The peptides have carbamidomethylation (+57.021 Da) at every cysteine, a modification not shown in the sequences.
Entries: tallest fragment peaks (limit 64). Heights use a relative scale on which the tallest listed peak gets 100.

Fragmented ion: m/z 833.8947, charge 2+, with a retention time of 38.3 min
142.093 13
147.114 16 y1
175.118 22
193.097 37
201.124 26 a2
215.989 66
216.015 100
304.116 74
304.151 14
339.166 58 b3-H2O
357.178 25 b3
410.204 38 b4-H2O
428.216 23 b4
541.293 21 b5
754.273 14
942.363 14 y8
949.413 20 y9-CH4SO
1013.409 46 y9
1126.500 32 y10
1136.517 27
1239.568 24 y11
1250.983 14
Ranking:
#1 EVQALLAM(ox)DTDETSK	highly likely
Modifications: oxidation on M8; Molecular formula: C68H115N17O29S; Bond coverage: 6 of 14; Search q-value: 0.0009; Neutral mass: 1665.775 Da; Residues whose order the peaks leave open: E1-Q3, M8-S14

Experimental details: Species: Bos taurus. Experimental condition: material: anterior pituitary; time: 21 weeks of age. Digest: trypsin. The fragmentation method was HCD, and the measurements were made on Q Exactive HF.